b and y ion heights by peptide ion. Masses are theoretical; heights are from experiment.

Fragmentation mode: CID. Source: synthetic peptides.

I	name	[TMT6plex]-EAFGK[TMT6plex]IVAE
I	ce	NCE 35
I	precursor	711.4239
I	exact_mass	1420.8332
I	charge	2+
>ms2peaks
359.213   20 b1; 430.250   15 b2; 431.250   2 y4; 496.302   2 b5²⁺
496.803   59 y7²⁺; 552.845   65 b6²⁺; 577.318   13 b3; 602.379   100 b7²⁺
634.340   7 b4; 637.897   57 b8²⁺; 788.508   4 y5; 845.529   21 y6
991.598   4 b5; 992.598   17 y7; 1063.635   22 y8; 1104.682   2 b6
//

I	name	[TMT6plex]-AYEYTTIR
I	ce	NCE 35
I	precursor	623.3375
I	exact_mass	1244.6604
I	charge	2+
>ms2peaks
175.119   3 y1; 288.203   6 y2; 301.207   25 b1; 389.251   4 y3
464.271   19 b2; 473.237   3 y7²⁺; 490.298   7 y4; 593.313   100 b3
653.362   79 y5; 756.377   36 b4; 782.404   20 y6; 857.424   34 b5
945.468   50 y7; 958.472   51 b6; 1071.556   23 b7
//

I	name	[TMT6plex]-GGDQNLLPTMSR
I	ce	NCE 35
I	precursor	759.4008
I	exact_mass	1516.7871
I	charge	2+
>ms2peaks
262.151   2 y2; 287.192   5 b1; 344.213   5 b2; 393.191   3 y3
459.240   98 b3; 494.239   2 y4; 530.284   2 y9²⁺; 587.299   7 b4
591.292   62 y5; 701.342   26 b5; 704.376   19 y6; 814.426   53 b6
817.460   8 y7; 927.510   100 b7; 931.503   10 y8; 1024.562   2 b8
1059.562   89 y9; 1125.610   4 b9; 1174.589   2 y10; 1231.610   5 y11
1256.651   3 b10; 1343.683   6 b11
//

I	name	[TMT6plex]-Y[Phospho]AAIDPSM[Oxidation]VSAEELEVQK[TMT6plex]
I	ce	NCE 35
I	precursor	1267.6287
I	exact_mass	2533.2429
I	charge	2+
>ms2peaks
376.276   2 y1; 473.200   4 b1; 504.334   4 y2; 544.237   3 b2
603.403   4 y3; 615.274   6 b3; 728.358   12 b4; 732.445   3 y4
843.385   100 b5; 845.529   11 y5; 846.440   3 y13²⁺; 974.572   5 y6
1103.615   3 y7; 1174.652   3 y8; 1360.752   3 y10; 1507.787   1 y11
1560.685   1 b12; 1691.872   43 y13; 1802.812   1 b14; 1806.899   4 y14
1931.855   1 b15
//

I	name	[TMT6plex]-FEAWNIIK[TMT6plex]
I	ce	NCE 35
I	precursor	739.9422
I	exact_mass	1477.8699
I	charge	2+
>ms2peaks
376.276   94 y1; 377.239   39 b1; 489.360   80 y2; 506.281   100 b2
577.318   79 b3; 602.444   38 y3; 716.487   65 y4; 763.398   35 b4
877.441   71 b5; 902.566   65 y5; 973.603   69 y6; 990.525   80 b6
1102.646   42 y7; 1103.609   71 b7
//